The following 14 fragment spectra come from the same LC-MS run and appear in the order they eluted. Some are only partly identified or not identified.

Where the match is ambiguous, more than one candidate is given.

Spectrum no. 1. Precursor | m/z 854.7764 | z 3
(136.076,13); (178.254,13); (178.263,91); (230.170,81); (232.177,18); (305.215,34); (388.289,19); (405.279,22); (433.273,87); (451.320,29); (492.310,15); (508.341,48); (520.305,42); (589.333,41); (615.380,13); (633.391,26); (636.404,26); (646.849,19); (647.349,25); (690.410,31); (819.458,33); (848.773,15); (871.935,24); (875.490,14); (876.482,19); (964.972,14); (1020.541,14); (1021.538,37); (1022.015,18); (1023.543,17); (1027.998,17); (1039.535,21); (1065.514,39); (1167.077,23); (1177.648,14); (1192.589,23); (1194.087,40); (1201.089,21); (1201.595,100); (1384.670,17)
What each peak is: y(1)+ at 451.320; y(2)+ at 508.341; y(3)+ at 636.404; y(7)+ at 1177.648; y(7)++ at 589.333; y(8)++ at 646.849; y(12)++ at 871.935; y(14)++ at 964.972; b(1)+ at 433.273; b(2)+ at 520.305; b(3)+ at 633.391; b(4)+ at 690.410; b(5)+ at 819.458; b(6)+ at 876.482; b(7)+ at 1039.535; b(10)+ at 1384.670; y(5)-NH3+ at 875.490; b(3)-H2O+ at 615.380; b(7)-H2O+ at 1021.538; a(1)+ at 405.279; a(2)+ at 492.310; precursor-NH3+++ at 848.773; Imm-Y at 136.076; cleaved tag at 305.215; y(8)++ isotope at 647.349
Candidates:
* [+304.2071]-QSLGEGYTEDREQQQGK[+304.2071] isolated at M+1 [almost certain, 98%]
Modified residues: a TMTpro tag on the N-terminus and a TMTpro tag on K17; Formula: C95[13C]14H175N27[15N]4O39; Monoisotopic mass: 2560.3015 Da; Matched intensity: 56%; Protein match: Nebulin-related-anchoring protein (Nrap, Q80XB4); Species: Mus musculus

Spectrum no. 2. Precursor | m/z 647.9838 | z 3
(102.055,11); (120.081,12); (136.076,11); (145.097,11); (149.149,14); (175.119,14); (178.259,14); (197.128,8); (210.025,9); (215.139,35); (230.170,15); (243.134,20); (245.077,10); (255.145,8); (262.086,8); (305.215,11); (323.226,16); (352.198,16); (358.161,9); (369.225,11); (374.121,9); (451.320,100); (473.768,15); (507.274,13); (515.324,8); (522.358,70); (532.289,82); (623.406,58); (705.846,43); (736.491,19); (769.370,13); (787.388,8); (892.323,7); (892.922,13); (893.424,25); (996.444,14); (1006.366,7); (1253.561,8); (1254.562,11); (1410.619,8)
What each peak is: y(1)+ at 451.320; y(2)+ at 522.358; y(3)+ at 623.406; y(4)+ at 736.491; b(2)+ at 243.134; b(3)+ at 358.161; b(7)+ at 892.323; b(8)+ at 1006.366; a(2)+ at 215.139; internal ED at 245.077; internal M[+15.9949]N at 262.086; internal EDE at 374.121; Imm-E at 102.055; cleaved tag at 305.215
Candidates:
* LEDEEEM[+15.9949]NAELTAK[+304.2071] [almost certain, 99%]
Modified residues: oxidation on M7 and a TMTpro tag on K14; Formula: C74[13C]7H133N17[15N]2O33S; Monoisotopic mass: 1940.9209 Da; Matched intensity: 47%

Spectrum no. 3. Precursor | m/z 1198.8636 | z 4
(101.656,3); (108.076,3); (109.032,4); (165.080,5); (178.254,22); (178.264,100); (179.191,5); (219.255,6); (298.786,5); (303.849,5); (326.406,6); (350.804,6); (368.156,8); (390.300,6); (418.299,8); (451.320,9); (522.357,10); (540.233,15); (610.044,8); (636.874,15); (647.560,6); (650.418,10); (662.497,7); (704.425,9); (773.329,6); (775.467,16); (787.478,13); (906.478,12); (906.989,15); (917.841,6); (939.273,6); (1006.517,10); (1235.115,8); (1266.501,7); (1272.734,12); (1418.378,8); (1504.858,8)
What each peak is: y(1)+ at 451.320; y(2)+ at 522.357; y(3)+ at 650.418; y(4)+ at 787.478; y(8)+ at 1272.734; y(8)++ at 636.874; y(13)++ at 906.478; b(1)+ at 418.299; b(5)+ at 704.425; b(6)+ at 775.467; b(17)++ at 1006.517; a(1)+ at 390.300; internal PPTED at 540.233
Candidates:
* [+304.2071]-LSAGAAPSEESPERPVEPTEEQQQQPPTEDPQFLHQAK[+304.2071] isolated at M+1 [highly likely, 85%]
Modified residues: a TMTpro tag on the N-terminus and a TMTpro tag on K38; Formula: C195[13C]14H326N52[15N]4O72; Monoisotopic mass: 4790.3921 Da; Matched intensity: 36%; Protein match: Synapse-associated protein 1 (Syap1, Q9D5V6); Species: Mus musculus

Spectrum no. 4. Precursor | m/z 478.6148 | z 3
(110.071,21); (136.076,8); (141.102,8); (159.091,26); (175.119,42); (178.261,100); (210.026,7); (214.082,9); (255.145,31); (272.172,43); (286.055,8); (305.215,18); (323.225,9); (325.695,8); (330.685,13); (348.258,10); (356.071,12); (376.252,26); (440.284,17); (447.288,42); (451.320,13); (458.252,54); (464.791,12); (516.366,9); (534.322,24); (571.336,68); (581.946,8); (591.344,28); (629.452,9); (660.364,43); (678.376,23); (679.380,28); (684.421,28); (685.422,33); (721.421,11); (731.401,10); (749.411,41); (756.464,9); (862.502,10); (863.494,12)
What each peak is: y(1)+ at 175.119; y(2)+ at 272.172; y(3)+ at 458.252; y(4)+ at 571.336; y(5)+ at 684.421; b(1)+ at 376.252; b(2)+ at 447.288; b(3)+ at 534.322; b(4)+ at 591.344; b(5)+ at 678.376; b(6)+ at 749.411; b(7)+ at 862.502; y(2)-NH3+ at 255.145; b(5)-H2O+ at 660.364; b(6)-H2O+ at 731.401; a(1)+ at 348.258; a(6)+ at 721.421; Imm-W at 159.091; cleaved tag at 305.215; b(5)+ isotope at 679.380; y(5)+ isotope at 685.422
Candidates:
* [+304.2071]-AASGSALLWPR isolated at M+1 [almost certain, 99%]
Modified residues: a TMTpro tag on the N-terminus; Formula: C59[13C]7H106N16[15N]2O17; Monoisotopic mass: 1431.8159 Da; Matched intensity: 69%; Protein match: Isoamyl acetate-hydrolyzing esterase 1 homolog (Iah1, Q9DB29); Species: Mus musculus

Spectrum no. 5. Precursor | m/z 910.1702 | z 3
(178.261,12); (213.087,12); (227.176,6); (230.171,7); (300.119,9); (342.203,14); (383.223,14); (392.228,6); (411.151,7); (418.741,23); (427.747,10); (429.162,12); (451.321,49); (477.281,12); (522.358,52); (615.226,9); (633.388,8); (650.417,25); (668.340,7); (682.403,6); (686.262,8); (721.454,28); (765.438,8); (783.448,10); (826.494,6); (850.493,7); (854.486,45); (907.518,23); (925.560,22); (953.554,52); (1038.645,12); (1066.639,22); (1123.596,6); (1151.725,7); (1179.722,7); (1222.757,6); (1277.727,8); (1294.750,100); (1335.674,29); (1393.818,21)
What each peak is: y(1)+ at 451.321; y(2)+ at 522.358; y(3)+ at 650.417; y(4)+ at 721.454; y(5)+ at 850.493; y(6)+ at 907.518; y(8)+ at 1123.596; y(10)+ at 1335.674; y(10)++ at 668.340; b(7)+ at 682.403; b(8)+ at 783.448; b(8)++ at 392.228; b(9)+ at 854.486; b(9)++ at 427.747; b(10)+ at 953.554; b(10)++ at 477.281; b(11)+ at 1066.639; b(12)+ at 1179.722; b(13)+ at 1294.750; b(14)+ at 1393.818; y(3)-NH3+ at 633.388; b(8)-H2O+ at 765.438; b(8)-H2O++ at 383.223; b(9)-H2O++ at 418.741; b(13)-NH3+ at 1277.727; a(9)+ at 826.494; a(10)+ at 925.560; a(11)+ at 1038.645; a(12)+ at 1151.725; internal PD at 213.087; internal LL at 227.176; internal PDS at 300.119; internal LLD at 342.203; internal PDSE at 429.162; internal PDSEGE at 615.226
Candidates:
* RLVGQGATAVLLDVPDSEGEAQAK[+304.2071] [almost certain, 99%]
Modified residues: a TMTpro tag on K24; Formula: C111[13C]7H199N31[15N]2O40; Monoisotopic mass: 2727.4728 Da; Matched intensity: 95%; Protein match: 3-hydroxyacyl-CoA dehydrogenase type-2 (Hsd17b10, A2AFQ2); Species: Mus musculus

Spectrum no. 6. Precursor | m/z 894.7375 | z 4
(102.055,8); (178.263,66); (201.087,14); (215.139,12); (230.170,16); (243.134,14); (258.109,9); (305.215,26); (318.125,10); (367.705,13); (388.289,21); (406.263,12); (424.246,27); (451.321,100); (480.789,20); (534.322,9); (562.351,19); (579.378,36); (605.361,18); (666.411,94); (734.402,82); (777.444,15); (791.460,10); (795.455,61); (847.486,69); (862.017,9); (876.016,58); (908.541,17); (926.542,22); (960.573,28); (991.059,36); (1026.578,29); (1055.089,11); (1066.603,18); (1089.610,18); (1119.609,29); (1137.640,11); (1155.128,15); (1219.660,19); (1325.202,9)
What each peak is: y(1)+ at 451.321; y(2)+ at 579.378; y(3)+ at 666.411; y(4)+ at 795.455; y(5)+ at 908.541; y(7)+ at 1066.603; y(8)+ at 1137.640; b(1)+ at 406.263; b(2)+ at 534.322; b(3)+ at 605.361; b(4)+ at 734.402; b(5)+ at 847.486; b(6)+ at 960.573; b(7)+ at 1089.610; b(10)++ at 876.016; b(11)++ at 926.542; b(12)++ at 991.059; b(13)++ at 1026.578; b(14)++ at 1055.089; b(15)++ at 1119.609; b(16)++ at 1155.128; b(17)++ at 1219.660; y(2)-NH3+ at 562.351; y(4)-H2O+ at 777.444; b(20)-H2O++ at 1325.202; internal AE at 201.087; internal TL at 215.139; internal EI at 243.134; internal EAG at 258.109; internal ETQK[+304.2071] at 791.460; Imm-E at 102.055; cleaved tag at 305.215
Candidates:
* [+304.2071]-TQAEILETQK[+304.2071]TEAGEAEAGTLESQK[+304.2071] isolated at M+1 [almost certain, 99%]
Modified residues: a TMTpro tag on the N-terminus, a TMTpro tag on K10 and a TMTpro tag on K25; Formula: C134[13C]21H259N33[15N]6O55; Monoisotopic mass: 3573.9195 Da; Matched intensity: 84%; Protein match: EH domain binding protein 1-like 1 (Ehbp1l1, E9QP49); Species: Mus musculus

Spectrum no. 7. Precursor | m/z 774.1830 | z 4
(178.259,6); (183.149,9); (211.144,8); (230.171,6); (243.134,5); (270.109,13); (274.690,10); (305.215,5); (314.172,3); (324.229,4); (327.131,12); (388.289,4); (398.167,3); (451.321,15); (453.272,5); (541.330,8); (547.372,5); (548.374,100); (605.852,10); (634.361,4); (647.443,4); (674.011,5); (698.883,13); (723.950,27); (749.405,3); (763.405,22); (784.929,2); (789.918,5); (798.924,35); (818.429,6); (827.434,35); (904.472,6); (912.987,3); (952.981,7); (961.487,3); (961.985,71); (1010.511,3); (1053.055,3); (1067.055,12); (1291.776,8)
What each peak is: y(1)+ at 451.321; y(2)+ at 548.374; y(2)++ at 274.690; y(3)+ at 647.443; y(3)++ at 324.229; b(5)++ at 541.330; b(6)++ at 605.852; b(7)++ at 634.361; b(8)++ at 698.883; b(9)++ at 763.405; b(10)++ at 798.924; b(11)++ at 827.434; b(13)++ at 904.472; b(14)++ at 961.985; b(15)++ at 1010.511; b(16)++ at 1067.055; b(10)-H2O++ at 789.918; b(11)-H2O++ at 818.429; b(14)-H2O++ at 952.981; internal PL-CO at 183.149; internal PL at 211.144; internal LE at 243.134; internal PGD at 270.109; internal LEA at 314.172; internal GPGD at 327.131; internal PLLE at 453.272; cleaved tag at 305.215
Candidates:
* [+304.2071]-SGEAK[+304.2071]EGEEAGPGDPLLEAVPK[+304.2071] isolated at M+1 [almost certain, 99%]
Modified residues: a TMTpro tag on the N-terminus, a TMTpro tag on K5 and a TMTpro tag on K22; Formula: C117[13C]21H225N27[15N]6O45; Monoisotopic mass: 3091.6859 Da; Matched intensity: 85%; Protein match: Hsp90 co-chaperone Cdc37 (Cdc37, Q61081); Species: Mus musculus

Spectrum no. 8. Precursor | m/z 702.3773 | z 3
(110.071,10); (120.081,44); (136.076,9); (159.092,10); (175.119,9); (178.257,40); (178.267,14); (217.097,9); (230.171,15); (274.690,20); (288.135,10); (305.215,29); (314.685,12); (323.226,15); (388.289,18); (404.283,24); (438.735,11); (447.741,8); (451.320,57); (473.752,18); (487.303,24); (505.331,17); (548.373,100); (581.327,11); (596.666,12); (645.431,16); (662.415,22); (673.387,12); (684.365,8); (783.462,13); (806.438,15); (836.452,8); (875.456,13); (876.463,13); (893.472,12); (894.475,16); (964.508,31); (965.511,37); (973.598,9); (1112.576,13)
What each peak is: y(1)+ at 451.320; y(2)+ at 548.373; y(2)++ at 274.690; y(3)+ at 662.415; b(1)+ at 404.283; b(2)+ at 505.331; b(4)+ at 806.438; b(5)+ at 893.472; b(6)+ at 964.508; b(5)-H2O+ at 875.456; internal TW at 288.135; Imm-F at 120.081; Imm-W at 159.092; cleaved tag at 305.215; b(5)-H2O+ isotope at 876.463; b(5)+ isotope at 894.475; b(6)+ isotope at 965.511
Candidates:
* [+304.2071]-VTWDSAFC[+57.0215]AVNPK[+304.2071] isolated at M+2 [more likely than not, 80%]
* [+304.2071]-VTWDSAFC[+57.0215]AVN[+0.9840]PK[+304.2071] isolated at M+1 [less likely, 5%]
Protein match: Coronin-6 (Coro6, Q920M5); Species: Mus musculus

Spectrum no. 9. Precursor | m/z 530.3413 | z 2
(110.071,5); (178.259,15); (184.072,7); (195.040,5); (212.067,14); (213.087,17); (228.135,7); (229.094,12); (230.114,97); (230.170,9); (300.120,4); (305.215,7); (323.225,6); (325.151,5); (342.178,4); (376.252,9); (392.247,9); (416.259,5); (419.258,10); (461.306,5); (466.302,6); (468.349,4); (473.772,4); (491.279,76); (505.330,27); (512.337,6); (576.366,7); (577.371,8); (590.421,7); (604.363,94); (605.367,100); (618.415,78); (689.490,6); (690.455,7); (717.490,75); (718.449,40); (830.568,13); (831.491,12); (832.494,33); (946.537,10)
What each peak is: y(2)+ at 230.114; b(1)+ at 392.247; b(2)+ at 505.330; b(3)+ at 618.415; b(4)+ at 717.490; b(5)+ at 830.568; y(2)-NH3+ at 213.087; a(3)+ at 590.421; a(4)+ at 689.490; cleaved tag at 305.215
Candidates:
* [+304.2071]-SLLVIPN [highly likely, 95%]
Modified residues: a TMTpro tag on the N-terminus; Formula: C43[13C]7H87N9[15N]2O13; Monoisotopic mass: 1058.6660 Da; Matched intensity: 39%; Protein match: T-complex protein 1 subunit alpha (Tcp1, P11983); Species: Mus musculus

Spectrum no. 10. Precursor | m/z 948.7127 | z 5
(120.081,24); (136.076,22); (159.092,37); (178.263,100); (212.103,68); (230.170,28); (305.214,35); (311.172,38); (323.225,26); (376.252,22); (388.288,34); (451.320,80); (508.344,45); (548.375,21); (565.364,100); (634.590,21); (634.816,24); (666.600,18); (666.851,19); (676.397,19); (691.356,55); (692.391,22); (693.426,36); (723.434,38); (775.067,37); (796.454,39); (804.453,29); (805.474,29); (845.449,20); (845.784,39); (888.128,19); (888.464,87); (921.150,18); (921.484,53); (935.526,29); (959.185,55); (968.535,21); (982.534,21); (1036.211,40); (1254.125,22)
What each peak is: y(1)+ at 451.320; y(2)+ at 565.364; y(3)+ at 693.426; y(5)+ at 935.526; b(1)+ at 376.252; b(5)+ at 692.391; b(6)+ at 805.474; b(7)+ at 968.535; b(19)+++ at 888.128; b(20)+++ at 921.150; y(3)-NH3+ at 676.397; y(4)-NH3+ at 804.453; internal PNV at 311.172; Imm-F at 120.081; Imm-Y at 136.076; Imm-W at 159.092; cleaved tag at 305.214; b(19)+++ isotope at 888.464; b(20)+++ isotope at 921.484
Candidates:
* [+304.2071]-AGSTALYWAC[+57.0215]HGGHK[+304.2071]DIVEVLFTQPNVELNQQNK[+304.2071] isolated at M+2 [highly likely, 85%]
Modified residues: a TMTpro tag on the N-terminus, carbamidomethylation on C10, a TMTpro tag on K15 and a TMTpro tag on K34; Formula: C193[13C]21H333N51[15N]6O61S; Monoisotopic mass: 4736.4955 Da; Matched intensity: 48%; Protein match: Osteoclast-stimulating factor 1 (Ostf1, Q62422); Species: Mus musculus

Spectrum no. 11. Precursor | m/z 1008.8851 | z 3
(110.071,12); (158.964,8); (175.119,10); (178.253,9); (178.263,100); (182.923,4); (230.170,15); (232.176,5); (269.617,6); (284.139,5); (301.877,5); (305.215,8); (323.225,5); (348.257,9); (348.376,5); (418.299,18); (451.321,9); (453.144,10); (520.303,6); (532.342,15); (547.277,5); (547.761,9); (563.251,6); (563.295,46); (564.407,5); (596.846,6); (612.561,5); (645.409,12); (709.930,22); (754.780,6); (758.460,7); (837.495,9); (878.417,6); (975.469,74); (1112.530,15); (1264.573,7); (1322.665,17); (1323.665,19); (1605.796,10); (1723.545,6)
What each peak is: y(1)+ at 175.119; y(5)+ at 563.295; y(7)+ at 878.417; y(8)+ at 975.469; y(9)+ at 1112.530; y(11)+ at 1322.665; y(13)+ at 1605.796; b(1)+ at 418.299; b(2)+ at 532.342; b(6)++ at 645.409; b(7)++ at 709.930; b(8)++ at 758.460; y(9)-H2O++ at 547.761; internal PW at 284.139; Imm-H at 110.071; cleaved tag at 305.215; y(11)+ isotope at 1323.665
Candidates:
* [+304.2071]-LNPLK[+304.2071]DEPWPLHPWEPGSFR isolated at M+1 [almost certain, 99%]
Modified residues: a TMTpro tag on the N-terminus and a TMTpro tag on K5; Formula: C131[13C]14H213N31[15N]4O35; Monoisotopic mass: 3022.6314 Da; Matched intensity: 55%; Protein match: Large ribosomal subunit protein uL3m (Mrpl3, Q99N95); Species: Mus musculus

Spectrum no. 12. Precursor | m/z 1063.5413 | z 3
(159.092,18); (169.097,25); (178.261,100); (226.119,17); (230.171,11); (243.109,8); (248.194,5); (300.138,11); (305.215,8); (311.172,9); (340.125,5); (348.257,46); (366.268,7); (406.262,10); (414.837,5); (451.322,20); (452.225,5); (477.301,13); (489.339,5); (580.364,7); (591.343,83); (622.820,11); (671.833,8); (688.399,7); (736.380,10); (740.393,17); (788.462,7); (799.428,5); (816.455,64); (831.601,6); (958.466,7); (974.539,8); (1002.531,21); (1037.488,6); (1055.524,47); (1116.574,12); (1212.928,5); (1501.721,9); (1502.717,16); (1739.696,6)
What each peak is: y(1)+ at 451.322; y(2)+ at 580.364; y(3)+ at 740.393; y(5)+ at 958.466; y(6)+ at 1055.524; y(10)+ at 1501.721; b(1)+ at 406.262; b(2)+ at 477.301; b(3)+ at 591.343; b(4)+ at 688.399; b(5)+ at 816.455; b(6)+ at 1002.531; b(7)+ at 1116.574; b(5)-NH3+ at 799.428; a(5)+ at 788.462; a(6)+ at 974.539; internal PA at 169.097; internal PQ at 226.119; internal NQ at 243.109; internal PAM at 300.138; Imm-W at 159.092; cleaved tag at 305.215; y(10)+ isotope at 1502.717
Candidates:
* [+304.2071]-TANPQWNQNITLPAMFPSMC[+57.0215]EK[+304.2071] isolated at M+2 [highly likely, 95%]
* [+304.2071]-TANPQWNQN[+0.9840]ITLPAMFPSMC[+57.0215]EK[+304.2071] isolated at M+1 [less likely, 5%]
Modified residues: a TMTpro tag on the N-terminus, carbamidomethylation on C20 and a TMTpro tag on K22; Formula: C128[13C]14H222N32[15N]4O40S3; Monoisotopic mass: 3185.5957 Da; Matched intensity: 64%; Protein match: Dysferlin (Dysf, Q9ESD7); Species: Mus musculus

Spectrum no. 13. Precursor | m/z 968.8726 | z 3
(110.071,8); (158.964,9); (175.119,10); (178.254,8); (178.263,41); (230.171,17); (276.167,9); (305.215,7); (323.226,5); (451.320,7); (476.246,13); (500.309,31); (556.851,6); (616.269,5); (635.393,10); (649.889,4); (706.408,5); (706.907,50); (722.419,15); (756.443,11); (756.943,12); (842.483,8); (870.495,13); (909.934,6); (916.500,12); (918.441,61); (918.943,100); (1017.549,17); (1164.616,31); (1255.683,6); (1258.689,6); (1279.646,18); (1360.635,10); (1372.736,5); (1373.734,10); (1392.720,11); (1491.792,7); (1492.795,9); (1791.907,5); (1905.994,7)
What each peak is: y(1)+ at 175.119; y(5)+ at 635.393; y(6)+ at 722.419; y(8)+ at 916.500; y(9)+ at 1017.549; y(10)+ at 1164.616; y(11)+ at 1279.646; y(12)+ at 1392.720; y(13)+ at 1491.792; y(16)+ at 1791.907; b(3)++ at 500.309; b(4)++ at 556.851; b(7)++ at 706.907; b(8)++ at 756.443; b(10)++ at 870.495; Imm-H at 110.071; cleaved tag at 305.215; b(8)++ isotope at 756.943; y(13)+ isotope at 1492.795
Candidates:
* [+304.2071]-K[+304.2071]FDLGQDVIDFTGHSLALYR isolated at M+1 [almost certain, 99%]
Modified residues: a TMTpro tag on the N-terminus and a TMTpro tag on K1; Formula: C121[13C]14H209N29[15N]4O37; Monoisotopic mass: 2902.5838 Da; Matched intensity: 45%; Protein match: Rab GDP dissociation inhibitor beta (Gdi2, Q61598); Species: Mus musculus

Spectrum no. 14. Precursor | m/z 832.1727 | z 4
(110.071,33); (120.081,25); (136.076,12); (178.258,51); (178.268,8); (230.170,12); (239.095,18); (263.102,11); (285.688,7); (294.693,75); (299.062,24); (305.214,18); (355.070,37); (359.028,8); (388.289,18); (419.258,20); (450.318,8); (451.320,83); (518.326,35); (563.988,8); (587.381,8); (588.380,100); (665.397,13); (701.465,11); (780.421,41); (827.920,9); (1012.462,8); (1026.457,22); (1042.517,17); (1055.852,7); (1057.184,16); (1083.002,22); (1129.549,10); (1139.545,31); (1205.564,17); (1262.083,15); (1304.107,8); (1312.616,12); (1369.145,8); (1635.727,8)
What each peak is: y(1)+ at 451.320; y(2)+ at 588.380; y(2)++ at 294.693; y(3)+ at 701.465; y(11)+++ at 563.988; b(1)+ at 419.258; b(2)+ at 518.326; b(3)+ at 665.397; b(4)+ at 780.421; b(6)+ at 1042.517; b(7)+ at 1129.549; b(11)+ at 1635.727; b(14)++ at 1026.457; b(15)++ at 1083.002; b(16)++ at 1139.545; b(18)++ at 1262.083; b(19)++ at 1312.616; b(20)++ at 1369.145; b(19)-NH3++ at 1304.107; internal FD at 263.102; Imm-H at 110.071; Imm-F at 120.081; Imm-Y at 136.076; cleaved tag at 305.214
Candidates:
* [+304.2071]-NVFDFDSYNNDMREILMNTLHK[+304.2071] isolated at M+1 [almost certain, 98%]
Modified residues: a TMTpro tag on the N-terminus and a TMTpro tag on K22; Formula: C134[13C]14H228N34[15N]4O44S2; Monoisotopic mass: 3323.6564 Da; Matched intensity: 71%; Protein match: von Willebrand factor A domain-containing protein 8 (Vwa8, Q8CC88); Species: Mus musculus

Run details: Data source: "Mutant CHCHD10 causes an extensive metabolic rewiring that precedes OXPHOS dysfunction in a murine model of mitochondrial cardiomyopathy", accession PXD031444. Source species: Mus musculus. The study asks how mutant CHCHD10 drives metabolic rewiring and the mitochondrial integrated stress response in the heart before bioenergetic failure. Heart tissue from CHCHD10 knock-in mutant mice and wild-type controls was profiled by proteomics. The sample: material: heart. The protein sample was treated with trypsin for digestion. Spectra were acquired by HCD fragmentation; the instrument was Orbitrap Fusion Lumos.